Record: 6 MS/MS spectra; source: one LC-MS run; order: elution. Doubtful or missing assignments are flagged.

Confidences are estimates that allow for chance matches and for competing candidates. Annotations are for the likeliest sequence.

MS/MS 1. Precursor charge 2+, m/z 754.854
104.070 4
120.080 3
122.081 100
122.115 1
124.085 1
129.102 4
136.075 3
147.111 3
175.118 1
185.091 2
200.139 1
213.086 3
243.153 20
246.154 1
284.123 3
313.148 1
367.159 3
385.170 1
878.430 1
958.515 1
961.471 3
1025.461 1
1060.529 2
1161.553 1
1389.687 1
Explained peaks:
- 213.086: b2
- 961.471: y8-CH4SO
- 120.080: F immonium
- 367.159: b4-H2O
- 284.123: b3
- 1060.529: y9-CH4SO
- 185.091: a2
- 246.154: y2
- 1025.461: y8
- 175.118: y1
- 385.170: b4
- 878.430: y7
Best hit: DPATVM(+15.99)FELNEAR, probability 0.90
Modifications: oxidation on M6 | Formula: C64H101N17O23S | Theoretical neutral mass: 1507.6977 Da | Matched intensity: 14% | Backbone bonds with an ion: 7 of 12 | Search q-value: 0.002 | Stretches of unproven order: D1-P2, F7-E11

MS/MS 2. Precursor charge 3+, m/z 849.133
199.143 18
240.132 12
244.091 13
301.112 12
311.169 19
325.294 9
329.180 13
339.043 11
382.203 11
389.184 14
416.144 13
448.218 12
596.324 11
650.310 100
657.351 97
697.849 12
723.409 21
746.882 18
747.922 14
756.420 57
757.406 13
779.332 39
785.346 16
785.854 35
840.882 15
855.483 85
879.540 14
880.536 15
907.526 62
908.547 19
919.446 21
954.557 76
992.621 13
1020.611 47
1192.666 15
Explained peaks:
- 657.351: y7
- 855.483: y9
- 954.557: y10
- 907.526: b9
- 756.420: y8
- 1020.611: b10
- 723.409: b7
- 311.169: int(PAAA)
- 199.143: b2
- 746.882: b15^2+
- 1192.666: b12
- 880.536: a9 isotope
- 879.540: a9
- 992.621: a10
- 329.180: y7^2+
- 244.091: int(DQ)
- 301.112: int(GDQ)
- 240.132: int(PAA)
- 382.203: int(PAAAA)
Best hit: VVVRPGDAIIGDQDGVVVVPAAAAEK, probability 0.90
Modifications: none | Formula: C112H189N31O36 | Theoretical neutral mass: 2544.3912 Da | Matched intensity: 64% | Backbone bonds with an ion: 10 of 25 | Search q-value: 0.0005 | Stretches of unproven order: V3-D7, A8-I9, G11-D12, Q13-G15, P20-K26

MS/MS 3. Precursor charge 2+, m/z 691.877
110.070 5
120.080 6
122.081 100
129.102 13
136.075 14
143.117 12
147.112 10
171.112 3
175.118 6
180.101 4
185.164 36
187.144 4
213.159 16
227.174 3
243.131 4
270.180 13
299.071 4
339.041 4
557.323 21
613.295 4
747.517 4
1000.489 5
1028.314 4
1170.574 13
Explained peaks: none
Best hit: no confident match

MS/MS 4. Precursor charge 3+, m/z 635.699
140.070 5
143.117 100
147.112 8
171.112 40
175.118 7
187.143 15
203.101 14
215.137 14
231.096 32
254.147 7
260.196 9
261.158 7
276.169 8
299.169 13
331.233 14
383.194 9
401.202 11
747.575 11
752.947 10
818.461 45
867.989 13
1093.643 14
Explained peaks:
- 143.117: a2
- 818.461: y7
- 171.112: b2
- 231.096: int(TE)
- 1093.643: y9
- 331.233: y3
- 203.101: int(TE-CO)
- 299.169: int(GLQ)
- 867.989: y15^2+
- 401.202: b4
- 752.947: y13^2+
- 383.194: b4-H2O
- 260.196: y2
- 276.169: int(FK)
- 147.112: y1
- 254.147: b3-H2O
Best hit: AVTELGLQFKPYQVALK, probability 0.90
Modifications: none | Formula: C90H145N21O24 | Theoretical neutral mass: 1904.0771 Da | Matched intensity: 86% | Backbone bonds with an ion: 7 of 16 | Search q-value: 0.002 | Stretches of unproven order: A1-V2, T3-E4, L5-Q8, F9-K10, P11-V14

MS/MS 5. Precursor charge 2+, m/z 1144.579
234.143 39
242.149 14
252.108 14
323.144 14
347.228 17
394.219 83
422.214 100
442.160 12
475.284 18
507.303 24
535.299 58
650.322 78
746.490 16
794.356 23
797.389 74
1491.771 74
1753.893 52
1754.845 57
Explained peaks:
- 422.214: b4
- 394.219: a4
- 650.322: b6
- 1491.771: y13
- 797.389: b7
- 535.299: b5
- 1753.893: y15
- 234.143: y2
- 507.303: a5
- 794.356: b14^2+
- 475.284: y4
- 347.228: y3
- 242.149: int(LQ)
- 252.108: int(NH)
- 323.144: int(ANH)
Best hit: VANHIDFPDYTANELLQISK, probability 0.90
Modifications: none | Formula: C103H158N26O33 | Theoretical neutral mass: 2287.1485 Da | Matched intensity: 89% | Backbone bonds with an ion: 8 of 19 | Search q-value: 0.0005 | Stretches of unproven order: V1-H4, P8-E14, S19-K20

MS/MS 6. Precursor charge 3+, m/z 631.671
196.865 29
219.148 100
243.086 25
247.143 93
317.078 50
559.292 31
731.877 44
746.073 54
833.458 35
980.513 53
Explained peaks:
- 219.148: a2
- 247.143: b2
- 980.513: y8
- 731.877: y12^2+
- 833.458: y7
- 559.292: y9^2+
Best hit: VFALPTFHFYVPEIGR, probability 0.90
Modifications: none | Formula: C94H133N21O21 | Theoretical neutral mass: 1891.9985 Da | Matched intensity: 69% | Backbone bonds with an ion: 5 of 15 | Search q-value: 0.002 | Stretches of unproven order: V1-F2, A3-L4, P5-F7, Y10-R16

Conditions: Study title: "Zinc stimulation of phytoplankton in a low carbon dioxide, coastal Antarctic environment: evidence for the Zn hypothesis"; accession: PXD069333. Shipboard incubation experiments with natural coastal Antarctic phytoplankton communities tested whether zinc, iron and vitamin B12 limit growth. Seawater was amended with iron, zinc, B12, combinations, or the iron chelator desferrioxamine B, and the biomass was analysed by metaproteomics to detect zinc and iron stress proteins. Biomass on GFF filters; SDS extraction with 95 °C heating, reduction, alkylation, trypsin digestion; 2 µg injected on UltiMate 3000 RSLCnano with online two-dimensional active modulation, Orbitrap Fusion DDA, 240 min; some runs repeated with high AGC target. Digestion of the proteins employed trypsin. The experiment used Orbitrap Fusion as its mass spectrometer.